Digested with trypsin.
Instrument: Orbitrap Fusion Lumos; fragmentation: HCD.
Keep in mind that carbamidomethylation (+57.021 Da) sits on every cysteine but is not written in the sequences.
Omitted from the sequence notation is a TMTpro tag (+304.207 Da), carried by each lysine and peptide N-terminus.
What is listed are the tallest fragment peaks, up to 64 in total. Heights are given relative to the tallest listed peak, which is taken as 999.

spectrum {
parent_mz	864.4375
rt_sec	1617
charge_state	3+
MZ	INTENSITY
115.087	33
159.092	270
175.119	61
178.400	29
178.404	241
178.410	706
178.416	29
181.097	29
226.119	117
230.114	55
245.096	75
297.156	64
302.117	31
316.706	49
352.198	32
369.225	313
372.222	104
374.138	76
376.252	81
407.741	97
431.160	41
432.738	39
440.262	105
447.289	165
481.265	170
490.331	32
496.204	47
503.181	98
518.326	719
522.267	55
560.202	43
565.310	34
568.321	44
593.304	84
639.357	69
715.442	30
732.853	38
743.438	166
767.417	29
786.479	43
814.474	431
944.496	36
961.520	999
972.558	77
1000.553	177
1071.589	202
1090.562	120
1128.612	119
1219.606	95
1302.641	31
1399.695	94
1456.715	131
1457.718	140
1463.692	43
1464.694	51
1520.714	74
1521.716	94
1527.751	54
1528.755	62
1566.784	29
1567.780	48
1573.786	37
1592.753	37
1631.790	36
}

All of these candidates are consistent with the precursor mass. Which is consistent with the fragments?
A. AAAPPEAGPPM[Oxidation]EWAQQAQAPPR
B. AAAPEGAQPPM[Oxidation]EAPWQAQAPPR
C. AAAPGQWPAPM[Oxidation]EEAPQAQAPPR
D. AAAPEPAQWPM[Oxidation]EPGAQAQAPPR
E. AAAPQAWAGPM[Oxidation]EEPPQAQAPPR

E
In terms of matched b and y ions, the counts are 9 for A, 10 for B, 11 for C, 9 for D and 21 for E.

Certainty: secure
Annotation:
m/z 159.092: Imm-W
m/z 175.119: y1
m/z 226.119: internal-PQ
m/z 245.096: internal-PM[Oxidation]
m/z 297.156: internal-APQ
m/z 302.117: internal-GPM[Oxidation]
m/z 352.198: y3-NH3
m/z 369.225: y3
m/z 374.138: internal-PM[Oxidation]E
m/z 376.252: b1
m/z 431.160: internal-GPM[Oxidation]E
m/z 432.738: y8++
m/z 440.262: y4
m/z 447.289: b2
m/z 481.265: y9++
m/z 490.331: a3
m/z 503.181: internal-PM[Oxidation]EE
m/z 518.326: b3
m/z 522.267: internal-PPQAQ
m/z 568.321: y5
m/z 593.304: internal-PPQAQA
m/z 639.357: y6
m/z 715.442: a5
m/z 743.438: b5
m/z 767.417: y7
m/z 786.479: a6
m/z 814.474: b6
m/z 944.496: y9-NH3
m/z 961.520: y9
m/z 972.558: a7
m/z 1000.553: b7
m/z 1071.589: b8
m/z 1090.562: y10
m/z 1128.612: b9
m/z 1219.606: y11
m/z 1302.641: y12-CH4SO
m/z 1399.695: y13-CH4SO
m/z 1456.715: y14-CH4SO
m/z 1457.718: y14-CH4SO isotope
m/z 1463.692: y13
m/z 1464.694: y13 isotope
m/z 1520.714: y14
m/z 1521.716: y14 isotope
m/z 1527.751: y15-CH4SO
m/z 1528.755: y15-CH4SO isotope
m/z 1566.784: b13-CH4SO
m/z 1567.780: b13-CH4SO isotope